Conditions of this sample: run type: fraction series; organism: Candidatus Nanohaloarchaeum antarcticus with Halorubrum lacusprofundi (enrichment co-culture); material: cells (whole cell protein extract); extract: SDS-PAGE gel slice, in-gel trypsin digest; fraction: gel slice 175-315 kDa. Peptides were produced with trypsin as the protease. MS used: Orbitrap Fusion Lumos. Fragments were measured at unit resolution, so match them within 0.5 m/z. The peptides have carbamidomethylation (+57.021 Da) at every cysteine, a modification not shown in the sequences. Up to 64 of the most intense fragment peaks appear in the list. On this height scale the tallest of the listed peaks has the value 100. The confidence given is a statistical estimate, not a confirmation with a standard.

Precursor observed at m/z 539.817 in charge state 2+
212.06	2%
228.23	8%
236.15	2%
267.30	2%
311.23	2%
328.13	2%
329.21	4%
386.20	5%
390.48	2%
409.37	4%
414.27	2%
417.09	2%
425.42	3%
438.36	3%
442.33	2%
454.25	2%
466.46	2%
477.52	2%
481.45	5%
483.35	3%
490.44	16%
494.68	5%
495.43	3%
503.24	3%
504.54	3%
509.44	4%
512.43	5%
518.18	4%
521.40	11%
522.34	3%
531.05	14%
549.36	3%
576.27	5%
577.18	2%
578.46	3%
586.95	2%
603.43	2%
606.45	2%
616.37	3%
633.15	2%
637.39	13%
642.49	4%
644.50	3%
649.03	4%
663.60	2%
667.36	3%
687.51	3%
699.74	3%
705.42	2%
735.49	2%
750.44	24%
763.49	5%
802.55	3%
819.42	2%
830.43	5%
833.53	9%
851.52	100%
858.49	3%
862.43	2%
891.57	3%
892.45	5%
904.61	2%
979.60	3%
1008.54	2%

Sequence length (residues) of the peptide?
It has 9 residues.

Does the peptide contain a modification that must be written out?
Negative.

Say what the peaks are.
y7 851.52, y6 750.44, y8^2 490.44, p-H2O^2 531.05, y5 637.39, y4-NH3 521.40, b7 833.53, y3 409.37, a6 642.49, b3 329.21, y8 979.60, b4-NH3 425.42, y4-NH3 iso1 522.34, b3-H2O 311.23, b4 442.33, b8 904.61

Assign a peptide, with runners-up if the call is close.
VKTLVEYAR (firm)

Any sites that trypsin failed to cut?
Missed cleavages: 1; C-terminal to K2.

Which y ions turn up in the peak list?
y3, y5, y6, y7 and y8.